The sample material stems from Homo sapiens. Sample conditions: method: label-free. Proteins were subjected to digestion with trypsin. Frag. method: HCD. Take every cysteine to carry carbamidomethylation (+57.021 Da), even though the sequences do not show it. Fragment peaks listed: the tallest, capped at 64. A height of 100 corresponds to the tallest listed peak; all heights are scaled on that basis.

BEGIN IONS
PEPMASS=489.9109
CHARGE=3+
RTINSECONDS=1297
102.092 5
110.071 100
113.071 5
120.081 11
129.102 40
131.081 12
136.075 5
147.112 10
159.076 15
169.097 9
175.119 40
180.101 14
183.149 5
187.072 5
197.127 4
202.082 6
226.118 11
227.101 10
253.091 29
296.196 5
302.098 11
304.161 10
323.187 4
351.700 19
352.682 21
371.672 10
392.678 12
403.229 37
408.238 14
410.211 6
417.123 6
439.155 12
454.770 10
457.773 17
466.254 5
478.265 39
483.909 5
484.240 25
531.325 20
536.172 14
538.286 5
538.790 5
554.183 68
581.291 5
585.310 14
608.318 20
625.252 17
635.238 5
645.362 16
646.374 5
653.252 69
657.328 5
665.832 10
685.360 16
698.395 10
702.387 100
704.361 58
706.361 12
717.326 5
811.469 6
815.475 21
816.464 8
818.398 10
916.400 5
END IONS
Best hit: HDGEDVLGNKVER
Match confidence: 99%
PTMs: none; Formula: C60H98N20O23; Monoisotopic mass: 1466.7114 Da; Share of listed intensity explained: 64%; Backbone bonds with an ion: 11 of 12; Species: Homo sapiens
Identified fragments: 110.071 is H immonium, 159.076 is internal-GE-CO, 175.119 is y1, 187.072 is internal-GE, 253.091 is b2, 302.098 is internal-DGE, 304.161 is y2, 323.187 is y5++, 351.700 is y6++, 403.229 is y3, 408.238 is y7++, 417.123 is internal-DGED, 439.155 is b4, 457.773 is y8++, 483.909 is prec-H2O+++, 484.240 is prec-NH3+++, 531.325 is y4, 536.172 is b5-H2O, 554.183 is b5, 608.318 is y11++, 625.252 is a6, 635.238 is b6-H2O, 645.362 is y5, 653.252 is b6, 665.832 is y12++, 685.360 is y6-NH3, 702.387 is y6, 815.475 is y7